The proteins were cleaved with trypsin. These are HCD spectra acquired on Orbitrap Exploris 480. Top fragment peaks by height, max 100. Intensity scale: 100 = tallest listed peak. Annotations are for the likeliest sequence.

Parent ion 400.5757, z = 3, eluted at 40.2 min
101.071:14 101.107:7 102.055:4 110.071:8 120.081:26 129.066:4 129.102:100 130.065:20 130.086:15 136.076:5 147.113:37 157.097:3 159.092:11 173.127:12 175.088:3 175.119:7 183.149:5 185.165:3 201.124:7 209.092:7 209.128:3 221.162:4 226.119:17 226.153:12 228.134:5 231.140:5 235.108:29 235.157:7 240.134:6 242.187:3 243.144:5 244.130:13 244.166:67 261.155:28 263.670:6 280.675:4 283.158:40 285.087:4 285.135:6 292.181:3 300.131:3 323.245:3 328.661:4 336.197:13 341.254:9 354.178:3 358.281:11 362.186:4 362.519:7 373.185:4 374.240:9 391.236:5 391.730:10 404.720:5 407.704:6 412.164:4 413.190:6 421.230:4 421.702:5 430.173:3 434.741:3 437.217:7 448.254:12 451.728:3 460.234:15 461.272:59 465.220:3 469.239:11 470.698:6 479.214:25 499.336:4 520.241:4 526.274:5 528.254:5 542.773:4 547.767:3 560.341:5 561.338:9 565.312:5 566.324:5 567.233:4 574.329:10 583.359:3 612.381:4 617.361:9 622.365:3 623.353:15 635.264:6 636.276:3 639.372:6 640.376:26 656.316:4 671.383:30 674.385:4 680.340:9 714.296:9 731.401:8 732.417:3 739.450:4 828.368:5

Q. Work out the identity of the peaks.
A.
ion	m/z
y(1) +K	147.113
y(2) +N	261.155
y(3) +L	374.240
y(4) +S	461.272
y(4)^2	231.140
y(5) +V	560.341
y(5)^2	280.675
y(6) +G	617.361
y(7) +G	674.385
y(8) +G	731.401
b(2) +KL	242.187
b(3) +V	341.254
b(4)^2 +Q	235.157
b(5)^2 +G	263.670
b(6) +G	583.359
b(6)^2	292.181
b(7) +G	640.376
b(8) +V	739.450
y(1)-18	129.102
y(1)-17	130.086
y(2)-18	243.144
y(2)-17	244.130
y(9)-18^2	421.230
b(3)-18	323.245
b(4)-18^2	226.153
b(6)-17	566.324
b(7)-18	622.365
b(7)-17	623.353
a(1)	101.107
a(7)	612.381
QGGG internal	300.131
Q immonium	101.071

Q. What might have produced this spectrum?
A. {"KLVQGGGVSLNK": "99%"}
Looks chimeric with: DFEKDFRDK (3+, m/z 400.53): b(4) 520.241, y(4) 565.312, b(5) 635.264, y(5) 680.340